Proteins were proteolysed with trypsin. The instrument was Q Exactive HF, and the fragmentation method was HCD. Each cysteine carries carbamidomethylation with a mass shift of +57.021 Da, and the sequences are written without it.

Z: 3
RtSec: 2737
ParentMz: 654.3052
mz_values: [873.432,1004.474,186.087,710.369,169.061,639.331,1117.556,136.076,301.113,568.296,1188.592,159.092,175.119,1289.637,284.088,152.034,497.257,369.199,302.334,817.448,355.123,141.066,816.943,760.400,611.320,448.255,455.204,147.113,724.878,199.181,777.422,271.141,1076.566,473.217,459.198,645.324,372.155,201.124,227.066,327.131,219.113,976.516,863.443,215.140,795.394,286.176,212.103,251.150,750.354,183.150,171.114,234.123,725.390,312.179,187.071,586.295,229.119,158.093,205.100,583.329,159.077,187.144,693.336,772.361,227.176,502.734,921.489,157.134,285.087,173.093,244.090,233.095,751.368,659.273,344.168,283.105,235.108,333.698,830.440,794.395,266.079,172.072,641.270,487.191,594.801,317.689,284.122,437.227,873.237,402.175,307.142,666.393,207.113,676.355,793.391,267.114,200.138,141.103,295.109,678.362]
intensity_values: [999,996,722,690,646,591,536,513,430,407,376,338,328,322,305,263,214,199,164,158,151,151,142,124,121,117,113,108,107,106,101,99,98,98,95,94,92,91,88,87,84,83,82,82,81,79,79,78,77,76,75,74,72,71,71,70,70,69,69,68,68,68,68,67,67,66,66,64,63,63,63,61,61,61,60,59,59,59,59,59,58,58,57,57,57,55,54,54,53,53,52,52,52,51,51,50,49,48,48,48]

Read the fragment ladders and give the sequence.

For precursor m/z 654.3052 and charge 3+: neutral mass 1959.894 Da.

y series, reading in from the C-terminus, initial value water plus a proton (19.018):
y1 175.119: +156.101 = R
y2 312.179: +137.060 = H
y3 369.199: +57.020 = G
y4 497.257: +128.058 = Q
y5 568.296: +71.039 = A
y6 639.331: +71.035 = A
y7 710.369: +71.038 = A
y8 873.432: +163.063 = Y
y9 1004.474: +131.042 = M
y10 1117.556: +113.082 = L/I
y11 1188.592: +71.036 = A
y12 1289.637: +101.045 = T
From the last y ion to the whole peptide (MH+): 671.26 = residues not identified by this step

For the b series, read from the N-terminus and start from a proton (1.007):
b2 186.087: +185.080 = a gap that could be A + N, or G + Q
b3 301.113: +115.026 = D
b4 372.155: +71.042 = A

Given the precursor mass, the b ion at 372.155 and the y ion at 1289.637 break bonds that are 300.12 apart: a gap that could be H + Y, or N + W

From these steps alone: [185.080 Da]DA[300.12 Da]TALMYAAAQGHR. Each L may be isoleucine.

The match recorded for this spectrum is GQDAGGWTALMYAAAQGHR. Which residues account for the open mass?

185.080: GQ, 185.080 by calculation
300.12: GGW, 300.122 by calculation
Peptide mass: 1959.901 Da (calculated).

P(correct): 0.99
Annotation: y8 = 873.432; y9 = 1004.474; b2 = 186.087; y7 = 710.369; b2-NH3 = 169.061; y6 = 639.331; y10 = 1117.556; imm(Y) = 136.076; b3 = 301.113; y5 = 568.296; y11 = 1188.592; imm(W) = 159.092; y1 = 175.119; y12 = 1289.637; b3-NH3 = 284.088; y4 = 497.257; y3 = 369.199; b4-NH3 = 355.123; int. AAQ = 271.141; y12(2+) = 645.324; b4 = 372.155; int. TAL = 286.176; y2 = 312.179; int. DA = 187.071; a2 = 158.093; int. DA-CO = 159.077; y7-NH3 = 693.336; y9(2+) = 502.734; int. TA = 173.093; int. QD = 244.090; b3-H2O = 283.105; int. YA = 235.108; y11(2+) = 594.801; int. GGWT = 402.175; int. YA-CO = 207.113; int. MY-CO = 267.114; int. MY = 295.109